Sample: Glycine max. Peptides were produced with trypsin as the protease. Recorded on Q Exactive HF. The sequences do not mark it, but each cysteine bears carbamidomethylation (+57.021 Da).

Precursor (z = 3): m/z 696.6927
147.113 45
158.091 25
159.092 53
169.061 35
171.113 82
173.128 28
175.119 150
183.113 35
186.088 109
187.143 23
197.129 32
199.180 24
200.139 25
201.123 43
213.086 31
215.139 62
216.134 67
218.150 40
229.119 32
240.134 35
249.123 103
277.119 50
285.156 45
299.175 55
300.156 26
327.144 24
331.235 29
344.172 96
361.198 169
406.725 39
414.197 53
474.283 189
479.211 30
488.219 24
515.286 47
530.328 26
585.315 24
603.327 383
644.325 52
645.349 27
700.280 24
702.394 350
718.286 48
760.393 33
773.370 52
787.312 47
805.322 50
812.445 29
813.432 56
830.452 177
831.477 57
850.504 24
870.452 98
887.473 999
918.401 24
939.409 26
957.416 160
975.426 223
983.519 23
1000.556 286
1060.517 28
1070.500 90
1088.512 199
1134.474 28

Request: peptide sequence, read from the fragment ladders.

With m/z 696.6927 and charge 3+, the precursor has a neutral mass of 2087.056 Da.

Reading the y ions from the C-terminus, with water plus a proton (19.018) as the start:
y1 175.119: +156.101 = R
y2 361.198: +186.079 = W
y3 474.283: +113.085 = L/I
y4 603.327: +129.044 = E
y5 702.394: +99.067 = V
y6 830.452: +128.058 = Q
y7 887.473: +57.021 = G
y8 1000.556: +113.083 = L/I
Between the last y ion and the whole peptide (MH+): 1087.51 = an unread stretch

Reading from the N-terminal end, the b series starts at a proton (1.007):
b2 171.113: +170.106 = possibly A + V, or G + L/I (order not shown)
b 515.286: +344.173 = an unread stretch
b 644.325: +129.039 = E
b 773.370: +129.045 = E
b 975.426: +202.056 = possibly D + S (order not shown)
b 1088.512: +113.086 = L/I

From these steps alone: (170.106 Da)(344.173 Da)EE(202.056 Da)LLGQVELWR. Each L may be isoleucine.

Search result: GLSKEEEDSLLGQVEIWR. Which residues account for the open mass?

GL weighs 170.106, for the gap of 170.106.
SKE weighs 344.170, for the gap of 344.173.
DS weighs 202.059, for the gap of 202.056.
Peptide mass: 2087.053 Da (calculated).

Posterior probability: 0.99
Fragment annotation: 887.473 y7; 603.327 y4; 702.394 y5; 1000.556 y8; 975.426 b9; 1088.512 b10; 474.283 y3; 830.452 y6; 361.198 y2; 957.416 b9-H2O; 175.119 y1; 186.088 GQ internal; 870.452 y7-NH3; 344.172 y2-NH3; 1070.500 b10-H2O; 171.113 b2; 216.134 SK internal; 813.432 y6-NH3; 159.092 imm(W); 414.197 GQVE internal; 773.370 b7; 644.325 b6; 515.286 b5; 285.156 GQV internal; 201.123 LS internal; 406.725 y6-H2O++; 183.113 LS-H2O internal; 240.134 b3-H2O; 229.119 VE internal; 479.211 b9-H2O++; 812.445 y6-H2O; 1060.517 a10; 173.128 LS-CO internal; 158.091 y1-NH3; 585.315 y4-H2O; 488.219 b9++